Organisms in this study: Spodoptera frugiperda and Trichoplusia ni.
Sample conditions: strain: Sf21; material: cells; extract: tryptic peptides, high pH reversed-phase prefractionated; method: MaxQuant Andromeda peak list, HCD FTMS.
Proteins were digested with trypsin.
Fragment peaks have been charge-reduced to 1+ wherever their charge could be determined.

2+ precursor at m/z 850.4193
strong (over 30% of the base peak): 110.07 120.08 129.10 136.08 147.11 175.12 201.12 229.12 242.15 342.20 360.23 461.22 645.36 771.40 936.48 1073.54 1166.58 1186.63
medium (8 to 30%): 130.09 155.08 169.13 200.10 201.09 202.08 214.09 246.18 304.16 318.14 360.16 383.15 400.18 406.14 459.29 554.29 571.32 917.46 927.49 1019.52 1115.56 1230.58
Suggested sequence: DLLQFM[Oxidation]YQGEVNVK (confidence 99%)
Monoisotopic mass: 1698.8287 Da
Error: -2.7 ppm
Share of listed intensity explained: 53%
Cleavages seen: 9 of 13
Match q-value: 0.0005
Observed mass: 1698.824 Da
Residues whose order the peaks leave open: D1-L2, F5-M6, Y7-Q8, G9-E10
Labelled peaks: 229.12 = b2; 201.12 = a2; 120.08 = immonium F; 136.08 = immonium Y; 147.11 = y1; 342.20 = b3; 242.15 = int(LQ); 1166.58 = y10-CH4SO; 129.10 = y1-H2O; 936.48 = y8; 645.36 = y6; 360.23 = y3; 1019.52 = y9-CH4SO; 130.09 = y1-NH3; 459.29 = y4; 400.18 = int(GEVN); 1230.58 = y10; 246.18 = y2